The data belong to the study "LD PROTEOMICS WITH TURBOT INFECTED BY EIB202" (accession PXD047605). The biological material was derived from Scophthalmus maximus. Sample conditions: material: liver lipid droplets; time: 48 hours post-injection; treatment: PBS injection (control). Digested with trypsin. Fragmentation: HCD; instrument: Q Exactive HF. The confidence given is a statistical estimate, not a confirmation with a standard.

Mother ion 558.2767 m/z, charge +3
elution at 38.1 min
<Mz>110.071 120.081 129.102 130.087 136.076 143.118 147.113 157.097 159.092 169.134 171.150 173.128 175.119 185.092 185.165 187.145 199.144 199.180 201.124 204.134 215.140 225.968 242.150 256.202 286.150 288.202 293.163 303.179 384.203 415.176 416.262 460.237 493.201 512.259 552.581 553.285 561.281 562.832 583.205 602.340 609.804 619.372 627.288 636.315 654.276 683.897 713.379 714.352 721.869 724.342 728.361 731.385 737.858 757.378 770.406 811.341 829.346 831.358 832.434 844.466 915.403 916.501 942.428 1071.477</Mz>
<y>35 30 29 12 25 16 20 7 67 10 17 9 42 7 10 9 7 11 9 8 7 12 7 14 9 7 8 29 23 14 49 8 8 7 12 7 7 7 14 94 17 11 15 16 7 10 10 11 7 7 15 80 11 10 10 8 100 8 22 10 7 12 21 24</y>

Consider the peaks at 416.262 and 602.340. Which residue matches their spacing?
It works out to 186.078, which fits tryptophan (W) (residue mass 186.079).

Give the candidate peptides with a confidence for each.
VFHGADSDIEWLQR, probability 0.99

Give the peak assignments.
110.071  immonium H
120.081  immonium F
159.092  immonium W
175.119  y1
242.150  int(LQ)
286.150  y2-17
293.163  y4-17^2
303.179  y2
384.203  b3
415.176  b8^2
416.262  y3
512.259  b5
602.340  y4
627.288  b6
713.379  y5-18
714.352  y5-17
731.385  y5
811.341  b8-18
829.346  b8
844.466  y6
942.428  b9
1071.477  b10

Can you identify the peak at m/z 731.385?
m/z 731.385 is y5: the last 5 residues (EWLQR), charge 1+.

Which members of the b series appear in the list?
b3, b5, b6, b8, b9 and b10.